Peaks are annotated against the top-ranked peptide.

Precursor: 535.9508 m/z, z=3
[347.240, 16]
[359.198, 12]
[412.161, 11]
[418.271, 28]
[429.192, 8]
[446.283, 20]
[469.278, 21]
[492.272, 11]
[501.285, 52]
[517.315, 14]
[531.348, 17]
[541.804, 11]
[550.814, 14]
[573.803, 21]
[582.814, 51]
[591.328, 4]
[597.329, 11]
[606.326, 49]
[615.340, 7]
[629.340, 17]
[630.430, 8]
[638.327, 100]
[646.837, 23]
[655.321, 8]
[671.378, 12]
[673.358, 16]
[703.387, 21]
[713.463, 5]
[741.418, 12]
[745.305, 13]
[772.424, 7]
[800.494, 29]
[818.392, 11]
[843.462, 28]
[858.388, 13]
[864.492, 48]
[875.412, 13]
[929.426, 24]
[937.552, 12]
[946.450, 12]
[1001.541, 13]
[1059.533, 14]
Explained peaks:
- 418.271: y4
- 531.348: y5
- 630.430: y6
- 864.492: y8
- 1001.541: y9
- 501.285: y9 2+
- 582.814: y10 2+
- 646.837: y11 2+
- 703.387: y12 2+
- 713.463: y7-CH4SO
- 800.494: y8-CH4SO
- 937.552: y9-CH4SO
- 492.272: y9-H2O 2+
- 550.814: y10-CH4SO 2+
- 573.803: y10-H2O 2+
- 638.327: y11-NH3 2+
- 429.192: internal QYH
Top hit: EAIQYHSM[Oxidation]VLAISK
Confidence in the match: very strong, 99%
Modified residues: oxidation on M8 | Theoretical neutral mass: 1604.8232 Da | Precursor mass error: +4.6 ppm | Explained intensity: 55% | Bond coverage: 8 of 13 | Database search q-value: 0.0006 | Source protein: Protein FLUORESCENT IN BLUE LIGHT, chloroplastic (FLU, Q940U6) | Protein's organism: Arabidopsis thaliana | Measured neutral mass: 1604.831 Da

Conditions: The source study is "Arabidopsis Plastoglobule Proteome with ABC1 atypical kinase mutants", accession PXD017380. Organism of origin: Arabidopsis thaliana. The sample: strain: Col-0; time: 2.5 weeks growth; medium: soil, 16 hour photoperiod. Protease used: trypsin. Data were collected on Q Exactive.